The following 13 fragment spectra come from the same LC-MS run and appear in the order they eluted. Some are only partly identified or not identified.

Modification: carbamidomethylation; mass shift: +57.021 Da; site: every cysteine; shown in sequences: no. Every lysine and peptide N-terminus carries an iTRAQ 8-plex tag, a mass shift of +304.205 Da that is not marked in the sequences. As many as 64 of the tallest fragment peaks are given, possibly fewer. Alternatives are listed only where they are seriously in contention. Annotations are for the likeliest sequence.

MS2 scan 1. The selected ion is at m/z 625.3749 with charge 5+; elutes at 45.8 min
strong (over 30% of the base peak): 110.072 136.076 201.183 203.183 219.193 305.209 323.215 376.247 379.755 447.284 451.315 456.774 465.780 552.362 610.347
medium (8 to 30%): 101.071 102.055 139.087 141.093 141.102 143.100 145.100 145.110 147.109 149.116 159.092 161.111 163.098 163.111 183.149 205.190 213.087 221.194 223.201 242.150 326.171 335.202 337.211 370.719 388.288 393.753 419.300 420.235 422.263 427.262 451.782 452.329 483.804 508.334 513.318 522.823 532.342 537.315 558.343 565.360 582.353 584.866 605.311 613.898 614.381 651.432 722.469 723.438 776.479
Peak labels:
* 451.315 = y1 +K
* 613.898 = y5(2+)
* 776.479 = y8(2+) +PLD
* 376.247 = b1 +A
* 447.284 = b2 +A
* 610.347 = b3 +Y
* 723.438 = b4 +L
* 582.353 = a3
* 326.171 = int PLD
* 101.071 = imm(Q)
* 102.055 = imm(E)
* 136.076 = imm(Y)
* 305.209 = intact tag
Shortlist:
* AAYLQETGKPLDETLKK as its M+1 isotope - 0.80
* anything else - 0.20

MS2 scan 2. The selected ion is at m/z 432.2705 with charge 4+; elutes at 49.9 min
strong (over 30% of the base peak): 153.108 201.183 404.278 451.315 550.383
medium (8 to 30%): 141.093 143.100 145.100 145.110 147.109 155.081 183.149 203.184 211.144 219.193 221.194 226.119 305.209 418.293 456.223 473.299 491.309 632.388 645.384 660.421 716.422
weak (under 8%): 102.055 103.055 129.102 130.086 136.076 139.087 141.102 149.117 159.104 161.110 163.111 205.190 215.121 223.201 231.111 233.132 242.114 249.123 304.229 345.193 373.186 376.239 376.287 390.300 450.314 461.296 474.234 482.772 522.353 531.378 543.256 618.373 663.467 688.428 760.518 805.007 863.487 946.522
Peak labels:
* 451.315 = y1 +K
* 550.383 = y2 +V
* 663.467 = y3 +L
* 760.518 = y4 +P
* 404.278 = b1 +V
* 491.309 = b2 +S
* 645.384 = b4 +PG
* 716.422 = b5 +A
* 863.487 = b6 +F
* 473.299 = b2-18
* 946.522 = b7-18
* 376.287 = a1
* 688.428 = a5
* 226.119 = int PGA
* 242.114 = int SPG
* 373.186 = int PGAF
* 474.234 = int PGAFT
* 305.209 = intact tag
Shortlist:
* VSPGAFTPLVK as its M+2 isotope - 0.99
Chemical formula: C67[13C]14H134N18[15N]2O20
Monoisotopic mass: 1723.0494 Da
Bond coverage: 9 of 10
Species: Homo sapiens
Order taken from the database: P3-G4

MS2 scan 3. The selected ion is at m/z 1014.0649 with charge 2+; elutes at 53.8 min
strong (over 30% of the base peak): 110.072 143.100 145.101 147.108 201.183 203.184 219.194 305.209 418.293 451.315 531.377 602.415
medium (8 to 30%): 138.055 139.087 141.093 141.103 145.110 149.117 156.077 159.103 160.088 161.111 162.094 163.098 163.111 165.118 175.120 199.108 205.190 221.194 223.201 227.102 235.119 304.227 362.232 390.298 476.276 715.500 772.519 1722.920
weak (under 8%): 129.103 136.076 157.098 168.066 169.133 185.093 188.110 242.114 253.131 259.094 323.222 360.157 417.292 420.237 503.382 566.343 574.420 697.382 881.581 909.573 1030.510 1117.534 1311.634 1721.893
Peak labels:
* 451.315 = y1 +K
* 566.343 = y2 +D
* 697.382 = y3 +M
* 1030.510 = y6 +GFE
* 1117.534 = y7 +S
* 1311.634 = y9 +GH
* 418.293 = b1 +I
* 531.377 = b2 +I
* 602.415 = b3 +A
* 715.500 = b4 +L
* 772.519 = b5 +G
* 909.573 = b6 +H
* 390.298 = a1
* 503.382 = a2
* 574.420 = a3
* 881.581 = a6
* 110.072 = imm(H)
* 305.209 = intact tag
Shortlist:
* IIALGHSGFEMDK as its M+1 isotope - 0.99
Chemical formula: C77[13C]14H148N22[15N]2O25S
Monoisotopic mass: 2025.1179 Da
Bond coverage: 10 of 12
Species: Homo sapiens
Order taken from the database: G8-E10

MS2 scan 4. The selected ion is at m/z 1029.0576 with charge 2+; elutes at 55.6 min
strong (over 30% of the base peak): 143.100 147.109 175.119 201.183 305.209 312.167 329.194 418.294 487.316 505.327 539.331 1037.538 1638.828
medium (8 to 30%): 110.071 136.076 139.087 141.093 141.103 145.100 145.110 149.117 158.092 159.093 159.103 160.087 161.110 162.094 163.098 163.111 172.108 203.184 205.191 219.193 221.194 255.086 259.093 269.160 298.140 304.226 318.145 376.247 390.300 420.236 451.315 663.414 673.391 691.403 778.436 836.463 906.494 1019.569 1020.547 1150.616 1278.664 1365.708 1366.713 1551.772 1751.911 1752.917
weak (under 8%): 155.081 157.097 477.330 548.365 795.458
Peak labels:
* 175.119 = y1 +R
* 329.194 = y3 +PG
* 539.331 = y5 +PI
* 836.463 = y8 +PAE
* 1037.538 = y11 +GGS
* 1150.616 = y12 +L
* 1278.664 = y13 +Q
* 1365.708 = y14 +S
* 1551.772 = y15 +W
* 1638.828 = y16 +S
* 418.294 = b1 +L
* 505.327 = b2 +S
* 691.403 = b3 +W
* 778.436 = b4 +S
* 906.494 = b5 +Q
* 1019.569 = b6 +L
* 158.092 = y1-17
* 312.167 = y3-17
* 487.316 = b2-18
* 673.391 = b3-18
* 390.300 = a1
* 477.330 = a2
* 663.414 = a3
* 155.081 = int PG
* 298.140 = int PAE
* 159.093 = imm(W)
* 305.209 = intact tag
* 1366.713 = y14 13C
Shortlist:
* LSWSQLGGSPAEPIPGR as its M+1 isotope - 0.99
Chemical formula: C85[13C]7H146N25[15N]O27
Monoisotopic mass: 2055.1056 Da
Bond coverage: 10 of 16
Species: Homo sapiens
Order taken from the database: G7-S9, P10-E12, P13-I14, P15-G16

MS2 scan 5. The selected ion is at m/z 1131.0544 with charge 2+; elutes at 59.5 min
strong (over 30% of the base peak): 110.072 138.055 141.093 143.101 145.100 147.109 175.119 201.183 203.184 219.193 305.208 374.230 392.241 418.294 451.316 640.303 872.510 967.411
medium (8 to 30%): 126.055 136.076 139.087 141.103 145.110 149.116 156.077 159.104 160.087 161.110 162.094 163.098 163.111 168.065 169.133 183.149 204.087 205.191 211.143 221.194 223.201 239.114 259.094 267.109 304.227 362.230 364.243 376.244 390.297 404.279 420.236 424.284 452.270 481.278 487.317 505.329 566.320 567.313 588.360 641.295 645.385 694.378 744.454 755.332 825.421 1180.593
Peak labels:
* 175.119 = y1 +R
* 640.303 = y5
* 755.332 = y6 +D
* 967.411 = y8 +PN[+0.9840]
* 566.320 = b2 +FN
* 694.378 = b3 +Q
* 825.421 = b4 +M
* 1180.593 = b7 +LNQ
* 424.284 = a1
* 136.076 = imm(Y)
Shortlist:
* FNQMLNQIPN[+0.9840]DYQSSR as its M+1 isotope - 0.75
* anything else - 0.25

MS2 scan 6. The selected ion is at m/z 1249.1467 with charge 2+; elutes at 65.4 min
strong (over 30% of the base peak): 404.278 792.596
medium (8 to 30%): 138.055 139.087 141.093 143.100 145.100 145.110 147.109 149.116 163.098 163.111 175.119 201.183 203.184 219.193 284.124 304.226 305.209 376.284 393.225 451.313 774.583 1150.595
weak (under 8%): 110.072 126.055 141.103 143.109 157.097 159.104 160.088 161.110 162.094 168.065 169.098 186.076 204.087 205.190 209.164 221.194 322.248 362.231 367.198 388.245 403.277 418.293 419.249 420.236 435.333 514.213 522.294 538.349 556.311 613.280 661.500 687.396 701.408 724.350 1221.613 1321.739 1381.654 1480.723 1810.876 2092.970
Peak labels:
* 175.119 = y1 +R
* 393.225 = y3 +FA
* 1150.595 = y10
* 1221.613 = y11 +A
* 1381.654 = y12 +C
* 1480.723 = y13 +V
* 2092.970 = y19
* 404.278 = b1 +V
* 687.396 = b4 +PAD
* 376.284 = a1
* 284.124 = int PAD
* 367.198 = int APPT
* 514.213 = int PADTE
* 613.280 = int PADTEV
Shortlist:
* VPADTEVVCAPPTAYIDFAR as its M+1 isotope - 0.90
Chemical formula: C105[13C]7H174N27[15N]O34S
Monoisotopic mass: 2495.2673 Da
Bond coverage: 8 of 19
Species: Homo sapiens
Order taken from the database: P2-D4, T5-V7, P11-D17, F18-A19

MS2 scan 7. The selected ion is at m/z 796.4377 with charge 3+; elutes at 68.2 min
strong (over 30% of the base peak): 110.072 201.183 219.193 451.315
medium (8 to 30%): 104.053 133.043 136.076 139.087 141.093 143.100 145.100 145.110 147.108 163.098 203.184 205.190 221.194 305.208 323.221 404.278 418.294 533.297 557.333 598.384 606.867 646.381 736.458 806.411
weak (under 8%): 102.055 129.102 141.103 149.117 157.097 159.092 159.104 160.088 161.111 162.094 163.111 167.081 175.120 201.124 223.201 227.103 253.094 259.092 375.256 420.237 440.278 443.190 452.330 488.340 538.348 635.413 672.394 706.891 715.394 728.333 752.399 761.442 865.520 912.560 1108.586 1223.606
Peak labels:
* 451.315 = y1 +K
* 598.384 = y2 +F
* 533.297 = b2 +NN
* 646.381 = b3 +L
* 806.411 = b4 +C
* 133.043 = imm(C(cam))
Shortlist:
* NNLCPSGSNIISNLFK as its M+1 isotope - 0.80
* anything else - 0.20

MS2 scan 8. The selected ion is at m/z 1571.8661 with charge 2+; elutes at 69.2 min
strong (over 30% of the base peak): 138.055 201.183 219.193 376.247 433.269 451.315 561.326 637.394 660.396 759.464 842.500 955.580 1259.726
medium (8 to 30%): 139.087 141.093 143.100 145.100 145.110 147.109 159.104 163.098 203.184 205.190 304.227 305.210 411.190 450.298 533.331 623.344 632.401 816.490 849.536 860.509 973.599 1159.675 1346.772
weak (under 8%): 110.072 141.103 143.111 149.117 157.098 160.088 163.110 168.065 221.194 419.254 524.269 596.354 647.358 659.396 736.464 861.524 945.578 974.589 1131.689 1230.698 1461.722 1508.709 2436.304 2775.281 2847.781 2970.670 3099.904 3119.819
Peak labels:
* 451.315 = y1 +K
* 637.394 = y2 +W
* 736.464 = y3 +V
* 849.536 = y4 +L
* 1259.726 = y8
* 1346.772 = y9 +S
* 376.247 = b1 +A
* 433.269 = b2 +G
* 561.326 = b3 +Q
* 660.396 = b4 +V
* 759.464 = b5 +V
* 860.509 = b6 +T
* 973.599 = b7 +I
* 1159.675 = b8 +W
* 1230.698 = b9 +A
* 842.500 = b6-18
* 955.580 = b7-18
* 533.331 = a3
* 632.401 = a4
* 524.269 = int PPTDL
* 110.072 = imm(H)
* 305.210 = intact tag
Shortlist:
* AGQVVTIWAAGAGATHSPPTDLVWK as its M+1 isotope - 0.99
Chemical formula: C130[13C]14H225N37[15N]2O39
Monoisotopic mass: 3140.7232 Da
Bond coverage: 15 of 24
Species: Homo sapiens
Order taken from the database: A10-H16, P18-D21

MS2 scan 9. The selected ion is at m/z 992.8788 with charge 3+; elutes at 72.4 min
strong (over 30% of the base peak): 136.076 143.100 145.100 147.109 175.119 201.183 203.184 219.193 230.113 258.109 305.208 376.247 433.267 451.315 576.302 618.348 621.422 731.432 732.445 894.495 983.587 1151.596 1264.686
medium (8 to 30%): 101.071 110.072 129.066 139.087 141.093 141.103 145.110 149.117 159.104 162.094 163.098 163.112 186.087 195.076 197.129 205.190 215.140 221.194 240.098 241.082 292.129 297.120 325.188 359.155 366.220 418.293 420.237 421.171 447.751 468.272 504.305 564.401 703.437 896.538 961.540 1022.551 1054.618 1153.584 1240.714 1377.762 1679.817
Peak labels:
* 451.315 = y1 +K
* 564.401 = y2 +L
* 621.422 = y3 +G
* 896.538 = y5 +FQ
* 983.587 = y6 +S
* 1054.618 = y7 +A
* 376.247 = b1 +A
* 504.305 = b2 +Q
* 618.348 = b3 +N
* 731.432 = b4 +L
* 894.495 = b5 +Y
* 1022.551 = b6 +Q
* 1151.596 = b7 +E
* 1264.686 = b8 +L
* 1377.762 = b9 +L
* 732.445 = y4-17
* 703.437 = a4
* 359.155 = int TQE
* 421.171 = int YQE
* 101.071 = imm(Q)
* 136.076 = imm(Y)
Shortlist:
* AQNLYQELLTQEGQASFQGLK as its M+2 isotope - 0.98
Chemical formula: C118[13C]14H212N34[15N]2O41
Monoisotopic mass: 2973.6021 Da
Bond coverage: 15 of 20
Species: Homo sapiens
Order taken from the database: T10-Q14, F17-Q18

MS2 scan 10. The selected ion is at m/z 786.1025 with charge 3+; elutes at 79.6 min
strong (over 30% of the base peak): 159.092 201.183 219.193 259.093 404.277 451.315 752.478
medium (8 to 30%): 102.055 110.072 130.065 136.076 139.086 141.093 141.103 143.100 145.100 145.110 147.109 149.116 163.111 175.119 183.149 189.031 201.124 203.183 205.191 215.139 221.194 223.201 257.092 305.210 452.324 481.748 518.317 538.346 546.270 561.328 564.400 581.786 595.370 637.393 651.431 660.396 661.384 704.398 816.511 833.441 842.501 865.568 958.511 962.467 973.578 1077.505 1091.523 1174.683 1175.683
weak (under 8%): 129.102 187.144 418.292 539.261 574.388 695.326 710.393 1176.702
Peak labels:
* 451.315 = y1 +K
* 564.400 = y2 +L
* 651.431 = y3 +S
* 752.478 = y4 +T
* 865.568 = y5 +L
* 404.277 = b1 +V
* 518.317 = b2 +N
* 704.398 = b3 +W
* 833.441 = b4 +E
* 1091.523 = b6 +EE
* 1176.702 = y9-17
* 102.055 = imm(E)
* 159.092 = imm(W)
* 305.210 = intact tag
Shortlist:
* VNWEEEAASGLLTSLK as its M+1 isotope - 0.99
Chemical formula: C91[13C]14H171N25[15N]2O33
Monoisotopic mass: 2354.2943 Da
Bond coverage: 10 of 15
Species: Homo sapiens
Order taken from the database: A7-L11

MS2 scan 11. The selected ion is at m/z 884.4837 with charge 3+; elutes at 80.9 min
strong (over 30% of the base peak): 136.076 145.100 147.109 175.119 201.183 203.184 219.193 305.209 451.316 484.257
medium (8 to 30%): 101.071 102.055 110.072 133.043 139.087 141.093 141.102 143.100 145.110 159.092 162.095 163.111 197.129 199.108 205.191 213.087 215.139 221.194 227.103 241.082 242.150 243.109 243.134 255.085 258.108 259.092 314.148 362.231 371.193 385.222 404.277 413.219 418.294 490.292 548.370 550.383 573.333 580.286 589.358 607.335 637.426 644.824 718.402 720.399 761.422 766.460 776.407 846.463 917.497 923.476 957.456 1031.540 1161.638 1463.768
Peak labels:
* 451.316 = y1 +K
* 550.383 = y2 +V
* 637.426 = y3 +S
* 766.460 = y4 +Q[+0.9840]
* 362.231 = b1 +G
* 490.292 = b2 +Q
* 589.358 = b3 +V
* 718.402 = b4 +E
* 846.463 = b5 +Q
* 917.497 = b6 +A
* 1031.540 = b7 +N
* 371.193 = int QEL
* 101.071 = imm(Q)
* 102.055 = imm(E)
* 305.209 = intact tag
Shortlist:
* GQVEQANQELQELIQ[+0.9840]SVK as its M+1 isotope - 0.90
Chemical formula: C100[13C]14H192N30[15N]2O39
Monoisotopic mass: 2649.4435 Da
Bond coverage: 11 of 17
Species: Homo sapiens
Order taken from the database: Q8-I14

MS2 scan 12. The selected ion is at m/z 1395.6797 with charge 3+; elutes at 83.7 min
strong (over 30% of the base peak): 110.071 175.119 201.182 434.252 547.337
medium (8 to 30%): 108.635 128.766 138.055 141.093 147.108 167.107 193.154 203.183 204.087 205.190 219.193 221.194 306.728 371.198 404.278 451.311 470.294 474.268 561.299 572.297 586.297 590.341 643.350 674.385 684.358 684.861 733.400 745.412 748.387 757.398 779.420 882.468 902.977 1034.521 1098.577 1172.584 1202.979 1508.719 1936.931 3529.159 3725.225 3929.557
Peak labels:
* 175.119 = y1 +R
* 474.268 = y4 +GLE
* 561.299 = y5 +S
* 674.385 = y6 +L
* 745.412 = y7 +A
* 882.468 = y8 +H
* 434.252 = b1 +E
* 547.337 = b2 +I
* 733.400 = b4 +GE
* 1034.521 = b7 +ATE
* 586.297 = b8(2+) +H
* 757.398 = b11(2+) +LTQ
* 684.358 = b10-18(2+)
* 748.387 = b11-18(2+)
* 110.071 = imm(H)
* 684.861 = b10-18(2+) 13C
Shortlist:
* EIGEATEHLTQLEADLTDVQDENFNANHALSGLER as its M+1 isotope - 0.75
* EIGEATEHLTQLEADLTDVQDENFNAN[+0.9840]HALSGLER - 0.10
* anything else - 0.15
Deamidation and a 13C precursor both add about 1 Da.
Species: Homo sapiens

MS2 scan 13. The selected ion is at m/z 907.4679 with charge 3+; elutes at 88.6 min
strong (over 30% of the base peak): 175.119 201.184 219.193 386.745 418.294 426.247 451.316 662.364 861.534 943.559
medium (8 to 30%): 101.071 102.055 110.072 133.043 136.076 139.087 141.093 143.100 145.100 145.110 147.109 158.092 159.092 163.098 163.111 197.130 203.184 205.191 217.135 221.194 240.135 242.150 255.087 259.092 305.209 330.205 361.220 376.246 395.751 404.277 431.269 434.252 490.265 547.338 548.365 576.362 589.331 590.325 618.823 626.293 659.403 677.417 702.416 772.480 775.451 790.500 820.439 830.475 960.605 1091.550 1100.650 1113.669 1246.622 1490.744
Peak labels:
* 175.119 = y1 +R
* 361.220 = y3 +SV
* 490.265 = y4 +E
* 589.331 = y5 +V
* 702.416 = y6 +L
* 830.475 = y7 +Q
* 943.559 = y8 +L
* 1113.669 = y10 +GI
* 434.252 = b1 +E
* 547.338 = b2 +L
* 662.364 = b3 +D
* 775.451 = b4 +L
* 1091.550 = b7 +SNN[+0.9840]
* 158.092 = y1-17
* 242.150 = int AGI
* 101.071 = imm(Q)
* 102.055 = imm(E)
* 133.043 = imm(C(cam))
Shortlist:
* ELDLSNN[+0.9840]CLGDAGILQLVESVR - 0.50
* ELDLSN[+0.9840]NCLGDAGILQLVESVR - 0.40
Species: Homo sapiens

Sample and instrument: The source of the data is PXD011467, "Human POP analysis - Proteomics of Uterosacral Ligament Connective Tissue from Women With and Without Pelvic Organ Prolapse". The sample is from Homo sapiens. The study looks for proteins that differ in uterosacral ligament connective tissue between women with pelvic organ prolapse and control women. Tissue from four prolapse patients and four controls was labelled with iTRAQ, and the labelled samples were pooled and analysed together; candidates were checked by western blot. Recorded for this sample: material: uterosacral ligament connective tissue. Digestion enzyme: trypsin. Measured on Q Exactive.